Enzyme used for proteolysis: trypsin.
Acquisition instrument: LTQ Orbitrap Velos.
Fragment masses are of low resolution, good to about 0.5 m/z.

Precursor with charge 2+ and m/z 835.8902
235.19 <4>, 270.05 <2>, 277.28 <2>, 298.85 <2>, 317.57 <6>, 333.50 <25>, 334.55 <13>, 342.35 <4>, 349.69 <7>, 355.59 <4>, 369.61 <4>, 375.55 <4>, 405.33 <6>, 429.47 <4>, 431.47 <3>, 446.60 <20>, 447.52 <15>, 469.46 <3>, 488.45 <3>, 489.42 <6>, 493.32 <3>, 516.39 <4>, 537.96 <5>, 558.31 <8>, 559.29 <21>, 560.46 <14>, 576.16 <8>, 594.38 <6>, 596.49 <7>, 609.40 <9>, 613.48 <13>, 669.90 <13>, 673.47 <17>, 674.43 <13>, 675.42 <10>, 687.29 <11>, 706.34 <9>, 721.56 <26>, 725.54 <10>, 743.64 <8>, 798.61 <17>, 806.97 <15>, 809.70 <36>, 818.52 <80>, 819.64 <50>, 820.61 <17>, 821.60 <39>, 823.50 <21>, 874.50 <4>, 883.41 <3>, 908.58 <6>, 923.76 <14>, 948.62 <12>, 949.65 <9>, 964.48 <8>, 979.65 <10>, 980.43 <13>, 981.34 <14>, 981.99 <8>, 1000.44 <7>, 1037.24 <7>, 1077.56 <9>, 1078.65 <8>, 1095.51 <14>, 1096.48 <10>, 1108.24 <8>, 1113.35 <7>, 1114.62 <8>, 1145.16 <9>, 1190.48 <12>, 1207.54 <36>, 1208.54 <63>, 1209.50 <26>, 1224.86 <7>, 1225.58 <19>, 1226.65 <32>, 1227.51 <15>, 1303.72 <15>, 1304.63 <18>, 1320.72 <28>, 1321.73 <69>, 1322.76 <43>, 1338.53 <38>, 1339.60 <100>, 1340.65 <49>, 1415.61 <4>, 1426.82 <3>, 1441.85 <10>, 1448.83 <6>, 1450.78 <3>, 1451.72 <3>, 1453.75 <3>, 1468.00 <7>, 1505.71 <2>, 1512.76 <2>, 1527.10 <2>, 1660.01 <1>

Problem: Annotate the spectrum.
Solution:
y2 +KW 333.50
y4 +LL 559.29
y5 +N 673.47
y7 +QF 948.62
y8 +E 1077.56
y9 +M[Oxidation] 1224.86
y10 +D 1339.60
b5 594.38
b10 1225.58
b11 +L 1338.53
b5-18 576.16
b8-18 980.43
b8-17 981.34
b9-17 1095.51
b10-18 1207.54
b10-17 1208.54
b11-18 1320.72
b12-18 1448.83
y7 13C 949.65
y8 13C 1078.65
b9-17 13C 1096.48
b10-17 13C 1209.50
y10 13C 1340.65

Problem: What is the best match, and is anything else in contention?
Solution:
1. ETTDM[Oxidation]EQFNLLKW, 0.99

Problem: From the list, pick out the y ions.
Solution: y2, y4, y5, y7, y8, y9 and y10.

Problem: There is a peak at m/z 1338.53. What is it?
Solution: The m/z 1338.53 peak is b11, meaning the first 11 residues (ETTDMEQFNLL), charge 1+.

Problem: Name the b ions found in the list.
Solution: b5, b10 and b11.